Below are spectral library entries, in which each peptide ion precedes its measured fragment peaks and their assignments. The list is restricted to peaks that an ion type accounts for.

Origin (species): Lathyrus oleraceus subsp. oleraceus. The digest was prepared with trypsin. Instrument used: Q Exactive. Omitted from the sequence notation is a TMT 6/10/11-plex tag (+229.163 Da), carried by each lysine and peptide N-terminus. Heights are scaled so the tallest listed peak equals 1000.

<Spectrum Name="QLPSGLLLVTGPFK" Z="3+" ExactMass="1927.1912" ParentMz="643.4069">
<moz>120.081 155.082 183.113 185.165 199.181 201.123 213.160 224.103 227.175 230.170 242.114 296.197 314.207 330.234 355.198 358.229 376.276 443.318 468.281 471.313 523.344 568.366 620.397 627.401 655.397 677.418 684.424 694.408 712.419 760.454 778.466 797.508 807.493 825.503 877.534 910.592 938.587 990.621 1023.676 1051.672</moz>
<intensity>21 26 12 32 23 31 19 15 22 220 11 10 13 40 20 237 317 55 17 421 231 12 473 14 55 348 31 165 723 13 260 249 17 1000 65 57 484 17 13 72</intensity>
<annotation>"immonium F" "int. GP" "int. VT-H2O" "int. LV-CO" "int. LL-CO" "int. VT" "int. LV" "int. PSG-H2O" "int. LL" "whole tag" "int. PSG" "int. LVT-H2O" "int. LVT" "a1" "int. LPSG" "b1" "y1" "a2" "int. PSGLL" "b2" "y2" "b3" "y3" "a4" "b4" "y4" "a5" "b5-H2O" "b5" "y5-H2O" "y5" "a6" "b6-H2O" "b6" "y6" "a7" "b7" "y7" "a8" "b8"</annotation>
</Spectrum>
Probability correct: 0.99

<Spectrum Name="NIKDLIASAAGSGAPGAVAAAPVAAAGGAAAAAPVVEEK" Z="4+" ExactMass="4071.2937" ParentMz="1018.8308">
<moz>155.081 169.097 169.134 197.129 226.119 230.170 268.166 283.140 325.187 339.203 376.275 396.225 410.241 467.261 505.318 634.363 683.928 733.431 791.474 855.503 929.550 929.586 1000.588 1071.625 1142.662 1155.751 1213.700 1226.781 1313.819 1384.855 1455.891 1512.913 1599.943 1638.964 1656.970 1728.004 1882.071 2052.180 2123.226 2194.262 2265.298</moz>
<intensity>58 29 104 106 120 143 113 20 66 84 147 53 42 44 65 87 24 73 23 19 361 75 128 128 47 122 54 67 65 128 113 123 87 139 357 1000 65 143 109 90 80</intensity>
<annotation>"int. PG" "int. AP" "int. PV-CO" "int. PV" "int. GAP" "whole tag" "int. APV" "int. GAPG" "int. PGAV" "int. AAPV" "y1" "int. PGAVA" "int. PVAAA" "int. PGAVAA" "y2" "y3" "b9-H2O^2" "y4" "b12-H2O^2" "b14-H2O^2" "y6" "b4" "y7" "y8" "y9" "b6" "y10" "b7" "b8" "b9" "b10" "b11" "b12" "b13-H2O" "b13" "b14" "b16" "b18" "b19" "b20" "b21"</annotation>
</Spectrum>
Probability correct: 0.99

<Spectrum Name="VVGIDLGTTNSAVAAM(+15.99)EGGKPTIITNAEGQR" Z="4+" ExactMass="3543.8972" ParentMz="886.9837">
<moz>171.113 175.119 186.088 202.082 216.098 230.170 301.244 329.238 360.198 428.307 472.309 485.329 570.418 598.412 674.319 713.439 775.369 826.525 883.545 966.583 984.592 1001.538 1067.629 1085.642 1199.639 1268.703 1286.719 1613.919 1670.941 1799.979 1883.020 1954.057 2018.054 2025.094 2089.100 2124.163 2195.196</moz>
<intensity>57 89 40 58 39 604 203 349 125 139 49 214 63 186 49 1000 135 305 437 173 159 41 173 44 475 133 122 58 219 134 141 322 47 374 97 160 72</intensity>
<annotation>"int. GI" "y1" "int. NA" "int. NS" "int. TN" "whole tag" "a1" "b1" "y3" "b2" "int. GGK" "b3" "a4" "b4" "y6" "b5" "y7" "b6" "b7" "b8-H2O" "b8" "y9" "b9-H2O" "b9" "y11" "b11-H2O" "b11" "y13" "y14" "y15" "y16-CH4SO" "y17-CH4SO" "y17" "y18-CH4SO" "y18" "y19-CH4SO" "y20-CH4SO"</annotation>
</Spectrum>
Probability correct: 0.99